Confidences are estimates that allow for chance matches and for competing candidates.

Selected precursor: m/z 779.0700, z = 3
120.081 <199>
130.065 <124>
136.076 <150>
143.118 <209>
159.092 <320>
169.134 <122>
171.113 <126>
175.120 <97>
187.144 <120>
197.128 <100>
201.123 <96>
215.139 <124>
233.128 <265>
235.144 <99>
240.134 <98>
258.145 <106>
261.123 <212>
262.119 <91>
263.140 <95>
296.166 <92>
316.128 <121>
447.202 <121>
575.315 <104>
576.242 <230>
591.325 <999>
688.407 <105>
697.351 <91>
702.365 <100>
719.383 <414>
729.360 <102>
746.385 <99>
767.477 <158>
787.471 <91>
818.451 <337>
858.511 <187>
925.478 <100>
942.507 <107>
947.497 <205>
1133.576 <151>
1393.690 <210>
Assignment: GISLFNNPVPYWEVQPATFR [almost certain]
Modified residues: none; Taxon: Homo sapiens; Neutral mass: 2334.188 Da
Marked peaks: 120.081 -> imm F | 136.076 -> imm Y | 143.118 -> a2 | 159.092 -> imm W | 169.134 -> PV-CO internal | 171.113 -> b2 | 175.120 -> y1 | 197.128 -> PV internal | 201.123 -> IS internal | 233.128 -> PY-CO internal | 240.134 -> b3-H2O | 258.145 -> b3 | 261.123 -> PY internal | 262.119 -> FN internal | 296.166 -> y5 2+ | 316.128 -> WE internal | 447.202 -> PYW internal | 576.242 -> PYWE internal | 591.325 -> y5 | 697.351 -> y11 2+ | 702.365 -> y6-NH3 | 719.383 -> y6 | 729.360 -> b7-NH3 | 746.385 -> b7 | 818.451 -> y7 | 925.478 -> b9-NH3 | 942.507 -> b9 | 947.497 -> y8 | 1133.576 -> y9 | 1393.690 -> y11

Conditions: Taxonomy: Homo sapiens. Sample conditions: material: prostate tissue, formalin-fixed paraffin-embedded; method: Super-SILAC spike-in standard, SAX fractionation, Q Exactive; extract: whole cell protein extract, FASP digest. Fragment ions were generated by HCD.